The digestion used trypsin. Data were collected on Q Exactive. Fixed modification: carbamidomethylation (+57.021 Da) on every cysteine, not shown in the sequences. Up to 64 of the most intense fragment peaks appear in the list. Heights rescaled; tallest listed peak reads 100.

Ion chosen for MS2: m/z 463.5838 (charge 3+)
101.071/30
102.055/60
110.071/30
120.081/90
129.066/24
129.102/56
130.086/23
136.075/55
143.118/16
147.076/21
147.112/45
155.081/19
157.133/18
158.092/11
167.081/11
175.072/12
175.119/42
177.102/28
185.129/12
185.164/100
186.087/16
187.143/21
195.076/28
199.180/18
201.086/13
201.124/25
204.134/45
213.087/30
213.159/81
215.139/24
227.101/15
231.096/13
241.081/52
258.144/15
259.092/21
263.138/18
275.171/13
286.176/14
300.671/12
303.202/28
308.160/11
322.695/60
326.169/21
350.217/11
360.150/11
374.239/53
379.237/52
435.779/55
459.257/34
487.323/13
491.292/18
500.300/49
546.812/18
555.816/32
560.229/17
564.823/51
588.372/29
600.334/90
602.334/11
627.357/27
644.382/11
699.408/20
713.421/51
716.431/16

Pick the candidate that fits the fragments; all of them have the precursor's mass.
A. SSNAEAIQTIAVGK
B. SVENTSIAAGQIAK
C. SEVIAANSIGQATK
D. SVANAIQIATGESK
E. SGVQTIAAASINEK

Result: A, SSNAEAIQTIAVGK.

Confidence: 0.99
Assigned peaks: 101.071: imm(Q); 102.055: imm(E); 129.102: y1-H2O; 130.086: y1-NH3; 147.076: a2; 147.112: y1; 175.072: b2; 204.134: y2; 286.176: y3-NH3; 303.202: y3; 360.150: b4; 374.239: y4; 487.323: y5; 560.229: b6; 588.372: y6; 699.408: y7-NH3; 716.431: y7